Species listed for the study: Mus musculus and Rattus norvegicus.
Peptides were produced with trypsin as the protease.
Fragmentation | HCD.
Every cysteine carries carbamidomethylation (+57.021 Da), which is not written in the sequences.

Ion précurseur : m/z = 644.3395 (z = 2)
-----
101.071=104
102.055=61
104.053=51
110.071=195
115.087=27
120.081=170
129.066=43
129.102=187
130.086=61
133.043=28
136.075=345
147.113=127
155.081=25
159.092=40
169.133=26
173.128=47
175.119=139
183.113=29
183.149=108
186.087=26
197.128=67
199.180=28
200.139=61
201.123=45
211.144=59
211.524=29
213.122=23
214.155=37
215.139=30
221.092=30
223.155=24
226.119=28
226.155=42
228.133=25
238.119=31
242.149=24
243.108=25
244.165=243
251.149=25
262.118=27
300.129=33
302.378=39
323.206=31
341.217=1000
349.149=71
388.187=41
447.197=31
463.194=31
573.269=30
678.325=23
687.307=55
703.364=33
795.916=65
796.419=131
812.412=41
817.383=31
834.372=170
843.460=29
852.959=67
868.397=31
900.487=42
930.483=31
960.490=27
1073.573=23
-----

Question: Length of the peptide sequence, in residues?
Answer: Length: 11 residues.

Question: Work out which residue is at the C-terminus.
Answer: K = lysine.

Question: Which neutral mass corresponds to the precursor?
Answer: (m/z − 1.00728) × 2 = 1286.664 Da.

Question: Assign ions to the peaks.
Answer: y(1) = 147.113; y(2) = 244.165; y(3) = 341.217; y(7) = 843.460; y(8) = 900.487; b(3) = 388.187; b(5) = 573.269; b(6) = 687.307; b(7) = 834.372; y(1)-H2O = 129.102; y(1)-NH3 = 130.086; y(2)-H2O = 226.155; y(3)-H2O = 323.206; a(2) = 197.128; int. IP-CO = 183.149; int. GQ = 186.087; int. IP = 211.144; int. YG = 221.092; int. QN = 243.108; int. NF = 262.118; int. GQN = 300.129; int. YGQ = 349.149; int. GQNF = 447.197; int. YGQN = 463.194; immonium Q = 101.071; immonium F = 120.081; immonium Y = 136.075

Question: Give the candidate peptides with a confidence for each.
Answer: [Gln->pyro-Glu]-QIYGQNFIPPK
Conf.: 99%

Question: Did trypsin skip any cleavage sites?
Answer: It has none.

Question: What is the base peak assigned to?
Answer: m/z 341.217 is y(3): the last 3 residues (PPK), charge 1+.